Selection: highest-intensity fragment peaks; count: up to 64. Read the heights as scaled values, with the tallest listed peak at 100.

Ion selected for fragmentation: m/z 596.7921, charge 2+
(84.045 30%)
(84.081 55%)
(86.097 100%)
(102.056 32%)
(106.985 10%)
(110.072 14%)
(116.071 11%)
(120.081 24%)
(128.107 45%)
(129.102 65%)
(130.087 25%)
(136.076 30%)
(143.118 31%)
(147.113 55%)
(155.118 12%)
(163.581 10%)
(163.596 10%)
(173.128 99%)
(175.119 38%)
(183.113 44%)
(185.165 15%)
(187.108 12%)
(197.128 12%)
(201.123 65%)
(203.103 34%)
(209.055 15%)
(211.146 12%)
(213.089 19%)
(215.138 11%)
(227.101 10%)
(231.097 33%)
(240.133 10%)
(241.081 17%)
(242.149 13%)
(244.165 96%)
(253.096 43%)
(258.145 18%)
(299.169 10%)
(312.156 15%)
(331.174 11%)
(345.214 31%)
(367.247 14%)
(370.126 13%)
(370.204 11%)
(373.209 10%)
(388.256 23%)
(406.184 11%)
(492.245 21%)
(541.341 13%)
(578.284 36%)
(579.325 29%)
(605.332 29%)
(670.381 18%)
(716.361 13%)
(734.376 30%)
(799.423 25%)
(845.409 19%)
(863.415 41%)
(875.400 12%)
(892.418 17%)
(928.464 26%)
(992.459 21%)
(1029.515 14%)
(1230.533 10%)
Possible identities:
1. VTEEELM(ox)TPK: near certain, 99%
Theoretical neutral mass: 1191.5693 Da | Precursor mass error: +0.3 ppm | Matched intensity: 61% | Protein match: Dynein axonemal intermediate chain 1 (DNAI1, Q9UI46) | Protein positions: 172-181 | Measured neutral mass: 1191.570 Da
Interpreted peaks: 84.045 immonium E-H2O, 84.081 immonium K-NH3, 86.097 immonium L/I, 102.056 immonium E, 129.102 y1-H2O, 130.087 y1-NH3, 147.113 y1, 173.128 a2, 183.113 b2-H2O, 201.123 b2, 203.103 internal TE-CO, 213.089 internal TE-H2O, 231.097 internal TE, 244.165 y2, 312.156 b3-H2O, 345.214 y3, 492.245 y4, 605.332 y5, 716.361 y6-H2O, 734.376 y6, 799.423 y7-CH4SO, 845.409 y7-H2O, 863.415 y7, 928.464 y8-CH4SO, 992.459 y8, 1029.515 y9-CH4SO

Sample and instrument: Source species: Homo sapiens. Cleaved with trypsin. Peptides were fragmented with HCD and the spectra were recorded on Q Exactive HF.